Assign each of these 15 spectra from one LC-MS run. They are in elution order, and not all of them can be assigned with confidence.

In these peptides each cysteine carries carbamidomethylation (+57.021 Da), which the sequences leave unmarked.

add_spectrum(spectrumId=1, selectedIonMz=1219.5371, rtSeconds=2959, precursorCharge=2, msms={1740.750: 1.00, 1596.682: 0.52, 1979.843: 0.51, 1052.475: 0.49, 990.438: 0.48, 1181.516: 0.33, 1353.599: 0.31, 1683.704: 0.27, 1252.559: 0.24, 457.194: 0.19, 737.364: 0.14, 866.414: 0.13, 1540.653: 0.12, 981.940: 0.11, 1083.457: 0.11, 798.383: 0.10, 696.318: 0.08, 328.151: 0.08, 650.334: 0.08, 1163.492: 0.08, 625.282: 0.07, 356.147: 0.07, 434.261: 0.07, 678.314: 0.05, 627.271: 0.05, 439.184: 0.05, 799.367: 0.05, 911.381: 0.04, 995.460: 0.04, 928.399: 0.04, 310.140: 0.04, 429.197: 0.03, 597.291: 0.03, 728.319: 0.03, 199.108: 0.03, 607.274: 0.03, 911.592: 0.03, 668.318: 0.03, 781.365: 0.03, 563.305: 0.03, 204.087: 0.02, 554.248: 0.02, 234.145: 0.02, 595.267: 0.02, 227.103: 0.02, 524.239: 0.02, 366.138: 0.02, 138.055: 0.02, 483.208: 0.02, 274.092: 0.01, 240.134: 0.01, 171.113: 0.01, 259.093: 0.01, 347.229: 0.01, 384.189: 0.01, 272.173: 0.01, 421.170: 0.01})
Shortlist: {"TPEEPAAGSGGETAEGEESSESLSK at M+2": 0.99}
Marked peaks: 171.11 [a2], 199.11 [b2], 227.10 [internal PE], 234.15 [y2], 240.13 [internal PAA], 259.09 [internal EE], 310.14 [b3-H2O], 328.15 [b3], 347.23 [y3], 356.15 [internal PEE], 384.19 [internal PAAGS], 429.20 [a4], 434.26 [y4], 439.18 [b4-H2O], 457.19 [b4], 524.24 [internal PEEPA], 554.25 [b5], 563.31 [y5], 597.29 [a6], 607.27 [b6-H2O], 625.28 [b6], 650.33 [y6], 678.31 [b7-H2O], 696.32 [b7], 737.36 [y7], 866.41 [y8], 981.94 [y21-NH3²⁺], 990.44 [y21²⁺], 995.46 [y9], 1052.48 [y10], 1083.46 [b12], 1163.49 [y11-H2O], 1181.52 [y11], 1252.56 [y12], 1353.60 [y13], 1596.68 [y16], 1683.70 [y17], 1740.75 [y18], 1979.84 [y21]

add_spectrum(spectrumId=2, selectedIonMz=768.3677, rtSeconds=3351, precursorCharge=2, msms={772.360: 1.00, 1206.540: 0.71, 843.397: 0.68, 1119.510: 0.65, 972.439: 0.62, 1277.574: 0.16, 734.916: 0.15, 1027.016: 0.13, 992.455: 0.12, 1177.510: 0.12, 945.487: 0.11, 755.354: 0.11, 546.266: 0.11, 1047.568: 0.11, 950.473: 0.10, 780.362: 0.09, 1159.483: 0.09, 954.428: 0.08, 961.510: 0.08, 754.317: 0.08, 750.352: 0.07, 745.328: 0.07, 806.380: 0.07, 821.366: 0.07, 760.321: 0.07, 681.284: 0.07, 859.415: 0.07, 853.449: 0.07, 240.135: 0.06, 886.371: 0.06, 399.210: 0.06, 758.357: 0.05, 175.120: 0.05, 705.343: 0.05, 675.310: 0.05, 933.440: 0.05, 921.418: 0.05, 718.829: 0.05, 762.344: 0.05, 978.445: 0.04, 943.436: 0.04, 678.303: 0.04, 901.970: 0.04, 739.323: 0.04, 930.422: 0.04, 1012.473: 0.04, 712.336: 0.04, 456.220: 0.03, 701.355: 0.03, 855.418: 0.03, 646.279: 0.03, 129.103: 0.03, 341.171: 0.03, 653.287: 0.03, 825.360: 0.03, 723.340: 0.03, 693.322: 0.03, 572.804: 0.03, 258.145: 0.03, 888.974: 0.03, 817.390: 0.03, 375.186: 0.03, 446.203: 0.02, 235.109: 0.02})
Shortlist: {"VSAASFEAPEGGGEAR at M+1": 0.99}
Marked peaks: 175.12 [y1], 235.11 [internal SF], 240.14 [b3-H2O], 258.15 [b3], 546.27 [y6], 675.31 [y7], 772.36 [y8], 843.40 [y9], 954.43 [y10-H2O], 972.44 [y10], 1119.51 [y11], 1206.54 [y12], 1277.57 [y13]

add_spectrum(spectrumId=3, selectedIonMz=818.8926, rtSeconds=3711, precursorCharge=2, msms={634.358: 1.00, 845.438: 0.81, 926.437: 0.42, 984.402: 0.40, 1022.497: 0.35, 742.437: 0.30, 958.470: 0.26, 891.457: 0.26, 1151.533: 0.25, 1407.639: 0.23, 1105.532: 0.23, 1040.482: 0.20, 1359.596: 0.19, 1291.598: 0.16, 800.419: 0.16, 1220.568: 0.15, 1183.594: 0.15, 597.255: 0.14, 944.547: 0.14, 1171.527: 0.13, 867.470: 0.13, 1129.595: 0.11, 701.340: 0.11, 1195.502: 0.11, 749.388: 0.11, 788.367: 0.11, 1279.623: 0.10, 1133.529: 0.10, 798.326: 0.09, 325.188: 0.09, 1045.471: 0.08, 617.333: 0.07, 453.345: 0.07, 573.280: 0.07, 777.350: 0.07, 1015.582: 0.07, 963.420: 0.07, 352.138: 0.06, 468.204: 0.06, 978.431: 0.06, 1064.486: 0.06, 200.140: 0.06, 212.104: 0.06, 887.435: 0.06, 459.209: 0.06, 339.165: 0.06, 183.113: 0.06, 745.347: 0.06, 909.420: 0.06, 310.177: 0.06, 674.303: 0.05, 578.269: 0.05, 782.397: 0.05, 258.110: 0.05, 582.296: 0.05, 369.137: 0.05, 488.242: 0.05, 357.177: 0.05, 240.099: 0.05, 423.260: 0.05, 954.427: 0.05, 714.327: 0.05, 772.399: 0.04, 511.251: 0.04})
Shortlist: {"QVEQEMAADPNLYK at M+1": 0.98}
Marked peaks: 200.14 [a2], 258.11 [internal AAD], 310.18 [y2], 325.19 [internal PNL], 339.17 [b3-H2O], 357.18 [b3], 423.26 [y3], 468.20 [b4-NH3], 597.26 [b5-NH3], 617.33 [y5-NH3], 634.36 [y5], 745.35 [y13-H2O²⁺], 749.39 [y6], 891.46 [y8], 984.40 [b9-H2O], 1022.50 [y9], 1133.53 [y10-H2O], 1151.53 [y10], 1195.50 [b11-H2O]

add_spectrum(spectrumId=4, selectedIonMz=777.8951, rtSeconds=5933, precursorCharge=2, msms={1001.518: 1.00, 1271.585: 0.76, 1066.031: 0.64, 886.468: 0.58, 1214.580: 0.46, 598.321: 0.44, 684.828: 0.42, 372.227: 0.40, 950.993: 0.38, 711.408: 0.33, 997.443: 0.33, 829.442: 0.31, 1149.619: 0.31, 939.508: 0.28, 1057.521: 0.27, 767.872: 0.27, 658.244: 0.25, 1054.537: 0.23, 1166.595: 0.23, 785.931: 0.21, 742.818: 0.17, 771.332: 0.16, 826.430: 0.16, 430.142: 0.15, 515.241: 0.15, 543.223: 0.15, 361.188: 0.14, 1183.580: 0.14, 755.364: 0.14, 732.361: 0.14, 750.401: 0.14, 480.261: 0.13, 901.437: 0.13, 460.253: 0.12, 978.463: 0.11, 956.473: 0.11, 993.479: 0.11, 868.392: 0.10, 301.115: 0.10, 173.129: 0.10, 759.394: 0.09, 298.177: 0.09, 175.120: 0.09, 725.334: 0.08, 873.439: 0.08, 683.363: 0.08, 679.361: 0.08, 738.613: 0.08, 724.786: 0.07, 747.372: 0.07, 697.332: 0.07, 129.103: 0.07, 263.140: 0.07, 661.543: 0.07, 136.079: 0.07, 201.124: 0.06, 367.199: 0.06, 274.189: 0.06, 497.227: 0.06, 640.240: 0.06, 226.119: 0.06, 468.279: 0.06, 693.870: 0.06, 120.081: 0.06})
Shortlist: {"ALPGCDLDLPEPQK at M+2": 0.99}
Marked peaks: 129.10 [y1-H2O], 372.23 [y3], 430.14 [internal PGCD], 543.22 [internal PGCDL], 598.32 [y5], 684.83 [y12²⁺], 711.41 [y6], 732.36 [y13-H2O²⁺], 767.87 [prec-H2O²⁺], 826.43 [y7], 939.51 [y8], 1054.54 [y9], 1214.58 [y10], 1271.59 [y11]

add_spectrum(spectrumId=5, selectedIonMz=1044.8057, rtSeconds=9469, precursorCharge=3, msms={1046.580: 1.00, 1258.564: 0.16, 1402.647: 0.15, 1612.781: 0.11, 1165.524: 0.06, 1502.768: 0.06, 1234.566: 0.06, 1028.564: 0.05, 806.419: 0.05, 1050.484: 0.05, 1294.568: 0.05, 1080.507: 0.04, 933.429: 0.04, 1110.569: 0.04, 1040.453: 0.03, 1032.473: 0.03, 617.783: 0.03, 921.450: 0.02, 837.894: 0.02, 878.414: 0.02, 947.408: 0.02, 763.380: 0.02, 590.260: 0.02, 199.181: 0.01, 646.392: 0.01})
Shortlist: {"ILSANSETSFHVECLM[Oxidation]EDEDCSGLLTR at M+3": 0.55}
Marked peaks: 199.18 [a2], 646.39 [y6], 806.42 [y7], 921.45 [y8], 1032.47 [y9-H2O], 1040.45 [b18²⁺], 1050.48 [y9], 1165.52 [y10], 1294.57 [y11]

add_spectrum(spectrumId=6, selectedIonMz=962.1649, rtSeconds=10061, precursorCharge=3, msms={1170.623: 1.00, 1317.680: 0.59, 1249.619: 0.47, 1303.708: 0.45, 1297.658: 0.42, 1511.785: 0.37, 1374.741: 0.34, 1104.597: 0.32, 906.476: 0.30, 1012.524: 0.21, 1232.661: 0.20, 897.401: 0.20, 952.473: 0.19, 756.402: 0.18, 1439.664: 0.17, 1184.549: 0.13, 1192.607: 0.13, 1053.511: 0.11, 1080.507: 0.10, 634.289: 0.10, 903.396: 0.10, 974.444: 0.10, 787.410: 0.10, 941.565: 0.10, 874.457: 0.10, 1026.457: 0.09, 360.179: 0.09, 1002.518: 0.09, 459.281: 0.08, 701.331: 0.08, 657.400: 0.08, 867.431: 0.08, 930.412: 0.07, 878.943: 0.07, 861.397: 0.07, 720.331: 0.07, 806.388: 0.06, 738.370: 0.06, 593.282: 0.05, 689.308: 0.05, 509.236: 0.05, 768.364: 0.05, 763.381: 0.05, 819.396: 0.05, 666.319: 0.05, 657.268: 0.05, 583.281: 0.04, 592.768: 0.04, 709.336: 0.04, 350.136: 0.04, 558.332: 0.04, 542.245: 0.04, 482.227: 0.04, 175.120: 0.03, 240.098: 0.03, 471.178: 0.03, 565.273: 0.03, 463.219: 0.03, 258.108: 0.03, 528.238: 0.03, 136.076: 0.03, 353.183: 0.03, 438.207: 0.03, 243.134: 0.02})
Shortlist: {"EQLETEEVLGGSVHAAQYGNIVVVGQR at M+2": 0.90}
Marked peaks: 136.08 [Y immonium], 175.12 [y1], 240.10 [b2-H2O], 258.11 [b2], 353.18 [b3-H2O], 482.23 [b4-H2O], 558.33 [y5], 583.28 [b5-H2O], 657.40 [y6], 756.40 [y14²⁺], 906.48 [y18²⁺], 941.57 [y9], 1053.51 [b9-H2O], 1104.60 [y10], 1232.66 [y11], 1303.71 [y12], 1374.74 [y13], 1511.79 [y14]

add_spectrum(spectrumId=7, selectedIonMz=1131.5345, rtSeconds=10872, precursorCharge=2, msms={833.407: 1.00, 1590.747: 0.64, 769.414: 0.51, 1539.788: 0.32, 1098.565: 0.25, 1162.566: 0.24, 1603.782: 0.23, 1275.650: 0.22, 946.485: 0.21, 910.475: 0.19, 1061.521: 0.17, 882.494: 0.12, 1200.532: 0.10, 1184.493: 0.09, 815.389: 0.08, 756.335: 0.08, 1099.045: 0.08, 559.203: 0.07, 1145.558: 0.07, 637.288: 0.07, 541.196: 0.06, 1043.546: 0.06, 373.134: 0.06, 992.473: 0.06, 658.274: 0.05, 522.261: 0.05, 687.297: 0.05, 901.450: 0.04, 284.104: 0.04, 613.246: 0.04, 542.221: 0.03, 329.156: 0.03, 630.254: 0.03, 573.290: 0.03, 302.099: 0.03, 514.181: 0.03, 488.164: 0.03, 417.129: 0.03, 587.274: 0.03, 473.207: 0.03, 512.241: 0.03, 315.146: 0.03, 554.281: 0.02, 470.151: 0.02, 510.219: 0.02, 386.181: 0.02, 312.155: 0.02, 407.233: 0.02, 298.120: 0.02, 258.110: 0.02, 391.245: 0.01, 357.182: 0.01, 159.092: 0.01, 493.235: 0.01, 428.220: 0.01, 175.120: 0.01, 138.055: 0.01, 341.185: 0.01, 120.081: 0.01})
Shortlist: {"GEDDAAVAQELTDIPVDDM[Oxidation]LK at M+1": 0.99}
Marked peaks: 258.11 [internal QE], 302.10 [b3], 312.16 [internal PVD], 373.13 [internal DDAA], 407.23 [y3], 417.13 [b4], 470.15 [b5-H2O], 488.16 [b5], 522.26 [y4], 541.20 [b6-H2O], 559.20 [b6], 573.29 [y5-CH4SO], 637.29 [y5], 658.27 [b7], 769.41 [y7-CH4SO], 815.39 [y7-H2O], 833.41 [y7], 882.49 [y8-CH4SO], 946.49 [y8], 1061.52 [y9], 1098.57 [y10-CH4SO], 1145.56 [y10-NH3], 1162.57 [y10], 1200.53 [b12], 1275.65 [y11], 1539.79 [y14-CH4SO], 1603.78 [y14]

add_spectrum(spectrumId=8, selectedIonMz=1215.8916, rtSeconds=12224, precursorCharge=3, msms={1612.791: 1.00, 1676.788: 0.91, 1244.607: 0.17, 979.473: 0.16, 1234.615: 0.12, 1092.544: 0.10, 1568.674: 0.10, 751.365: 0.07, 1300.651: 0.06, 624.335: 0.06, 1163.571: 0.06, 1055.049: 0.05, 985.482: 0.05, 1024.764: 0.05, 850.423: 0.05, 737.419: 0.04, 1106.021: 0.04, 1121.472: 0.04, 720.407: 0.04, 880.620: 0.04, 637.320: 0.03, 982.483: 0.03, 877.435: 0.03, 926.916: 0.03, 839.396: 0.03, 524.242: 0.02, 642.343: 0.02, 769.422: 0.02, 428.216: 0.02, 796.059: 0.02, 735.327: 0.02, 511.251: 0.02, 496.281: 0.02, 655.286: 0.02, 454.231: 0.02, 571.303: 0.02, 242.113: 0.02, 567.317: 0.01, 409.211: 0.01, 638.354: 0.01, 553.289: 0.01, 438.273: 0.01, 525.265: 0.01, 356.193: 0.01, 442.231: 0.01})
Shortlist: {"STAAGGGGAM[Oxidation]DFGVGEDGKPATAAEEEAIEVNLDDFK at M+3": 0.60}
Marked peaks: 242.11 [b3-H2O], 409.21 [y3], 524.24 [y4], 637.32 [y5], 751.37 [y6], 850.42 [y7], 979.47 [y8], 1092.54 [y9]

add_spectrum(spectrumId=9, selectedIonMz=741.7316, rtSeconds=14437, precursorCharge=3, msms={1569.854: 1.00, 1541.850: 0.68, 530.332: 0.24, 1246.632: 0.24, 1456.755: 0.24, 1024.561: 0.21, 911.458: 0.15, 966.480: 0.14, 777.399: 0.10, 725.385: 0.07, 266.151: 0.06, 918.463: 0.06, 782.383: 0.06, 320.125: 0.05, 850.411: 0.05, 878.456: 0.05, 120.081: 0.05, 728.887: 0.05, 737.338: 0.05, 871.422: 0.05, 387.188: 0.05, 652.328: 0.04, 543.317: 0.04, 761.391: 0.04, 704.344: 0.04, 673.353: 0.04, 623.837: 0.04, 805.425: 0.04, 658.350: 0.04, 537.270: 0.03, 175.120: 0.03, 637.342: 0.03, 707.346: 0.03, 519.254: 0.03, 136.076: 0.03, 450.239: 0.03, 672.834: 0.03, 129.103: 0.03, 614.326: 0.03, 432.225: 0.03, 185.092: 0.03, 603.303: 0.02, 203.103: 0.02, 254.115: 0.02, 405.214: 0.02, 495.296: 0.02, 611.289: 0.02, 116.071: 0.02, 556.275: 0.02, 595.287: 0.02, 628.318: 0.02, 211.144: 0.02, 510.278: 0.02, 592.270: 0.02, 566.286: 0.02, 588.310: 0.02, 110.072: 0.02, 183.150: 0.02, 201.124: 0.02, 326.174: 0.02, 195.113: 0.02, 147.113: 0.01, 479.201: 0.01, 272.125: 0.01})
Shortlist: {"FGDLLSSCRPLPILPPAPSSP at M+2": 0.90}
Marked peaks: 116.07 [y1], 120.08 [F immonium], 185.09 [y2-H2O], 203.10 [y2], 266.15 [internal PPA], 272.13 [y3-H2O], 320.13 [b3], 387.19 [y4], 450.24 [internal PPAPS], 537.27 [y6-H2O], 652.33 [y7], 728.89 [b13²⁺], 1246.63 [b11], 1456.76 [b13], 1541.85 [a14], 1569.85 [b14]

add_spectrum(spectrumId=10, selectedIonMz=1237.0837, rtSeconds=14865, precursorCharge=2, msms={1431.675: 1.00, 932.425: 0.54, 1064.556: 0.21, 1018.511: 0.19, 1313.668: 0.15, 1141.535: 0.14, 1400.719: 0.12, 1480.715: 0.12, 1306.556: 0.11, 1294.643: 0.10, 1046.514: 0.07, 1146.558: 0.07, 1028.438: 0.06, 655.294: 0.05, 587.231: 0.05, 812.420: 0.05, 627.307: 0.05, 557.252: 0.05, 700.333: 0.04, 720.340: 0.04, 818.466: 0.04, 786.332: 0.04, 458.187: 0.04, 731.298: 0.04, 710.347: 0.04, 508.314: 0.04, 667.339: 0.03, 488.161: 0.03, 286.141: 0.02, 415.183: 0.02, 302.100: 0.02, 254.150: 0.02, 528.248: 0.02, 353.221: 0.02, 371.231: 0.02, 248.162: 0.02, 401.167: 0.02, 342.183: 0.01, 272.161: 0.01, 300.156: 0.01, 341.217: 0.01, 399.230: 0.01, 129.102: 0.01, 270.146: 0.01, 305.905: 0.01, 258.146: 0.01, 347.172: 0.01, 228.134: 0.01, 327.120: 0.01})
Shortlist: {"DAVDGELPMLPGMTLPDEVTEDK at M+1": 0.90}
Marked peaks: 129.10 [y1-H2O], 258.15 [a3], 286.14 [b3], 300.16 [internal GEL], 302.10 [internal DGE], 342.18 [internal LPM], 401.17 [b4], 415.18 [internal DGEL], 458.19 [b5], 587.23 [b6], 720.34 [y6], 932.43 [y8], 1146.56 [y10], 1431.68 [y13]

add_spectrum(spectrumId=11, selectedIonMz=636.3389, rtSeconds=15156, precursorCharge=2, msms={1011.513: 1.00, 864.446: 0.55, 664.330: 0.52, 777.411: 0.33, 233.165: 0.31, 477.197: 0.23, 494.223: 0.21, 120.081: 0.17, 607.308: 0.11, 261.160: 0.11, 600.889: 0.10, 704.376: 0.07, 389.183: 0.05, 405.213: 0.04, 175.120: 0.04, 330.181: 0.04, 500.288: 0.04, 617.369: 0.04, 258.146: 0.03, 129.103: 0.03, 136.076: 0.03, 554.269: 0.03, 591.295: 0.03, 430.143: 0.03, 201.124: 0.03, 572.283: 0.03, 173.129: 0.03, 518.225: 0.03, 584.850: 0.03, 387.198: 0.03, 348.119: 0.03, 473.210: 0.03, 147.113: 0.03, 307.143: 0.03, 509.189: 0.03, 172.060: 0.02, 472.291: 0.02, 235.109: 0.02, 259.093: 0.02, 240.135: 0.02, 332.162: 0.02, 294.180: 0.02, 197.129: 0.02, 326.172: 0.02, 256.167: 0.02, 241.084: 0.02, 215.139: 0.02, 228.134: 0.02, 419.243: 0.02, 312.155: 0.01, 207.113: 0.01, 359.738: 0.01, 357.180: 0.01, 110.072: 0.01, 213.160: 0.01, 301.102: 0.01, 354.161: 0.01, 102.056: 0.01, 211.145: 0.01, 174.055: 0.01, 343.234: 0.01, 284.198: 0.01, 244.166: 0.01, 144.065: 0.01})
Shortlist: {"FIFSLGIW[Dioxidation]EK": 0.90}
Marked peaks: 102.06 [E immonium], 120.08 [F immonium], 129.10 [y1-H2O], 147.11 [y1], 173.13 [internal SL-CO], 201.12 [internal SL], 207.11 [internal FS-CO], 233.17 [a2], 235.11 [internal FS], 258.15 [y2-H2O], 261.16 [b2], 284.20 [internal LGI], 332.16 [internal IW[Dioxidation]], 348.12 [internal W[Dioxidation]E], 389.18 [internal GIW[Dioxidation]], 405.21 [internal FSLG], 477.20 [y3-NH3], 494.22 [y3], 518.23 [internal GIW[Dioxidation]E], 607.31 [y4], 664.33 [y5], 777.41 [y6], 864.45 [y7], 1011.51 [y8]

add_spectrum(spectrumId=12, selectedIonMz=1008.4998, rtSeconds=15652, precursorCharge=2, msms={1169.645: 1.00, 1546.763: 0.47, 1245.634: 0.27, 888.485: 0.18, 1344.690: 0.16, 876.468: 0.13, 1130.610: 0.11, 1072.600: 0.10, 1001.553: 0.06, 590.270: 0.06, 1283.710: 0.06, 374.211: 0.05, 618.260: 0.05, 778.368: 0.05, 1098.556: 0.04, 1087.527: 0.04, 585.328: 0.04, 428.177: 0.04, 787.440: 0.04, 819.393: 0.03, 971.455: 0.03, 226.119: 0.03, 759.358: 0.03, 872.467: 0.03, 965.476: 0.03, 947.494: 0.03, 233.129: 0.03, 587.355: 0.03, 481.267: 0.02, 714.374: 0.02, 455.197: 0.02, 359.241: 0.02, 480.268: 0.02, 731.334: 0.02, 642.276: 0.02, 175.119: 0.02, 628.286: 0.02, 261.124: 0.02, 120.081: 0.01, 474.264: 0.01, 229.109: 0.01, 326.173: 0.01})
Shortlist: {"ELPQ[Deamidated]SDVDEITAELDALR at M+1": 0.60, "ELPQSDVDEITAELDALR at M+2": 0.30}
Deamidation and a 13C precursor both add about 1 Da.
Marked peaks for the first candidate: 175.12 [y1], 359.24 [y3], 474.26 [y4], 587.36 [y5], 787.44 [y7], 888.49 [y8], 1001.55 [y9], 1130.61 [y10], 1245.63 [y11], 1344.69 [y12], 1546.76 [y14]

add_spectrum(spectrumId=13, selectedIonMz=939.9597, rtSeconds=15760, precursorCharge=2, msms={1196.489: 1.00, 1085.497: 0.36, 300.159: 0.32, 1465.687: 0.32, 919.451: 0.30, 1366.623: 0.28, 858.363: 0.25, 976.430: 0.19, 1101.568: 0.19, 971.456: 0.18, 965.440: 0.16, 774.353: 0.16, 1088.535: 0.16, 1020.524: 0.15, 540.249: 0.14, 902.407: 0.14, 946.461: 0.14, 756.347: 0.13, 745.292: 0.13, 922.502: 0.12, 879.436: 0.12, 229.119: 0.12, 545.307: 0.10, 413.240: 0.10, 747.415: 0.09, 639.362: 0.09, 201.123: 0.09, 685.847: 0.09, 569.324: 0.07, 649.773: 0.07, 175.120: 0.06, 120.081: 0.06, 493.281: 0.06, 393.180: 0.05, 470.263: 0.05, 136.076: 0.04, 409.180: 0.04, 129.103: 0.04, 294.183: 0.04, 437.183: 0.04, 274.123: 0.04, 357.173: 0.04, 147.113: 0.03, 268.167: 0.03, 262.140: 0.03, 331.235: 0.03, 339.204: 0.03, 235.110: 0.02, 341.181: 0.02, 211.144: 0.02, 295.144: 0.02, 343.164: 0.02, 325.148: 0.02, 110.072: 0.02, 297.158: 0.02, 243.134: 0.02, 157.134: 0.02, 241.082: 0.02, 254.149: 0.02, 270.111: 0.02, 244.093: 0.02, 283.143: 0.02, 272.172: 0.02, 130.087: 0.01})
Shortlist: {"DIALVGIGYSDSFFMDK at M+1": 0.99}
Marked peaks: 120.08 [F immonium], 129.10 [y1-H2O], 130.09 [y1-NH3], 136.08 [Y immonium], 147.11 [y1], 201.12 [a2], 229.12 [b2], 235.11 [internal SF], 262.14 [y2], 295.14 [internal FF], 300.16 [b3], 393.18 [y3], 413.24 [b4], 540.25 [y4], 569.32 [b6], 756.35 [y6-H2O], 774.35 [y6], 1196.49 [y10], 1366.62 [y12], 1465.69 [y13]

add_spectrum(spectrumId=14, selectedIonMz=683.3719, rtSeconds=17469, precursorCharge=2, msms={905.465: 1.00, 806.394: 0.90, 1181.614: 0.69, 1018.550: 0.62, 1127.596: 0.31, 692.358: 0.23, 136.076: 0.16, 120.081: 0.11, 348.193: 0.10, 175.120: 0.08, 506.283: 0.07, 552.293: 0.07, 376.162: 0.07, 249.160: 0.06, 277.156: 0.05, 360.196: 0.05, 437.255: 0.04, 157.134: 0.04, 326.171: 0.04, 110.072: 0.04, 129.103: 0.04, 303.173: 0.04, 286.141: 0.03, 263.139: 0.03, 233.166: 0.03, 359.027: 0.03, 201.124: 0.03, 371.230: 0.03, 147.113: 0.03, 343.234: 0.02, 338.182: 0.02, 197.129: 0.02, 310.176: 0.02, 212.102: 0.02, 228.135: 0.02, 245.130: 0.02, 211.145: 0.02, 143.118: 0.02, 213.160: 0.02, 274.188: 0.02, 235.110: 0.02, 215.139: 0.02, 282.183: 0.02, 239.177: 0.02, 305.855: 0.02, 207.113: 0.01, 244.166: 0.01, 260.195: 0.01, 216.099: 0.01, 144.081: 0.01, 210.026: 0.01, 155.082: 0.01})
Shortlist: {"ALYLVNWIW[Dioxidation]R": 0.90}
Marked peaks: 136.08 [Y immonium], 157.13 [a2], 175.12 [y1], 213.16 [internal LV], 249.16 [internal LY-CO], 277.16 [internal LY], 348.19 [b3], 376.16 [y2-NH3], 692.36 [y4], 806.39 [y5], 905.47 [y6], 1018.55 [y7], 1181.61 [y8]

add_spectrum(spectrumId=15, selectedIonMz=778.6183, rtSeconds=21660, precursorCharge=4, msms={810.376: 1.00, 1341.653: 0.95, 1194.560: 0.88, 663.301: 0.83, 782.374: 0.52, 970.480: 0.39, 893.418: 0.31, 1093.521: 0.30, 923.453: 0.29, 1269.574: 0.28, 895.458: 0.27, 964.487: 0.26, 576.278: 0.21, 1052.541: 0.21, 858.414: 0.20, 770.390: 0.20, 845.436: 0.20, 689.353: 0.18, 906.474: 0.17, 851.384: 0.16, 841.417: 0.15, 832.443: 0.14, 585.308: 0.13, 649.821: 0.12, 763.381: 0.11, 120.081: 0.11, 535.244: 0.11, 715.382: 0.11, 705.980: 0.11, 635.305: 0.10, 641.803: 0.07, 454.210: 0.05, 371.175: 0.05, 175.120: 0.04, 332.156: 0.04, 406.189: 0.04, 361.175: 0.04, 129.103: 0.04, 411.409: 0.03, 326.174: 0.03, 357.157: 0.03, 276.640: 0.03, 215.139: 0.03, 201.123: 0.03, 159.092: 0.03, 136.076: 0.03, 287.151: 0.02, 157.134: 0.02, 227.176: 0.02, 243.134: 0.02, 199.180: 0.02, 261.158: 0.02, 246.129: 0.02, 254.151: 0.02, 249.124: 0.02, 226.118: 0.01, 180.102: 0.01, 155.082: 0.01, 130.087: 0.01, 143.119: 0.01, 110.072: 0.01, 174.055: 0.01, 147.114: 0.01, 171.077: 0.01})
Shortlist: {"RAFCQFIM[Oxidation]DPICTLFTSIMNDEKEK at M+1": 0.90}
Marked peaks: 120.08 [F immonium], 129.10 [y1-H2O], 130.09 [y1-NH3], 147.11 [y1], 201.12 [internal SI], 215.14 [internal TL], 249.12 [internal FT], 261.16 [internal FI], 326.17 [internal DPI], 332.16 [b5²⁺], 371.18 [internal PIC], 535.24 [b4], 585.31 [internal PICTL], 663.30 [b5], 782.37 [a6], 810.38 [b6], 858.41 [y14²⁺], 893.42 [y7], 895.46 [a7], 923.45 [b7], 1093.52 [y9], 1194.56 [y10], 1341.65 [y11]

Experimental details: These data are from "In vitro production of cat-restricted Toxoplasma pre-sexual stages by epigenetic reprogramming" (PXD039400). The study's record names Homo sapiens and Toxoplasma gondii RH. Experimental condition: strain: RH AP2XII-1 mAID / AP2XI-2 mAID; material: infected human foreskin fibroblast cells; genotype: AP2XII-1 and AP2XI-2 conditional double knockdown (auxin-inducible degron); treatment: indole-3-acetic acid (AP2 depletion); time: 48 h; medium: DMEM with 10% fetal bovine serum. Proteolytic enzyme: trypsin. The peptides were measured on Q Exactive HF.